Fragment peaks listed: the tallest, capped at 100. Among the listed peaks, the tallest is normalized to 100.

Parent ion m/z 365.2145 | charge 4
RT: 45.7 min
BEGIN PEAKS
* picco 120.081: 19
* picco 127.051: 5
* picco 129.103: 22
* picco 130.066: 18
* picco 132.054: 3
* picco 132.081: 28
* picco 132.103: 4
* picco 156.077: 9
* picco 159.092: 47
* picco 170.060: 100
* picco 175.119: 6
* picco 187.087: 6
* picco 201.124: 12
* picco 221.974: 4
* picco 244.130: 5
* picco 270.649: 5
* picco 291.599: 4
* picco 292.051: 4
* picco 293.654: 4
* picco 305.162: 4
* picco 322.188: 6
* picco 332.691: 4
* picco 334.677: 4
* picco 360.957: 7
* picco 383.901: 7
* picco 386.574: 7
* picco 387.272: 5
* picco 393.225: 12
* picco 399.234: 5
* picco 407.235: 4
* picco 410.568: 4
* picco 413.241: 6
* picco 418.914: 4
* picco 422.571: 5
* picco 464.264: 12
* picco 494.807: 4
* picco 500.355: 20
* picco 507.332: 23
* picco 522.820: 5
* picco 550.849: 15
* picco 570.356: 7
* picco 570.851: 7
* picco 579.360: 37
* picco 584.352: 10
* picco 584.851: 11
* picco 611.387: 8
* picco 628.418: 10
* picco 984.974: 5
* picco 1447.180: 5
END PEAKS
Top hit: WNGSTRKQLRVL (confidence 0.99)
Mods: none
Matched intensity: 35%
Bonds covered: 7 of 11
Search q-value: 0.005
Order not fixed by the main ion series: W1-N2, T5-K7, R10-V11
Peak annotations:
ion	m/z
y1+	132.103
y3+	387.272
y4+	500.355
y5+	628.418
y8++	507.332
y9++	550.849
y10++	579.360
y10+++	386.574
y5-NH3+	611.387
y10-H2O++	570.356
y10-NH3++	570.851
p-NH3++++	360.957
immonium W	159.092

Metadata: The sample was digested using Asp-N. Tandem mass spectra were obtained on Orbitrap Exploris 480 by means of HCD fragmentation.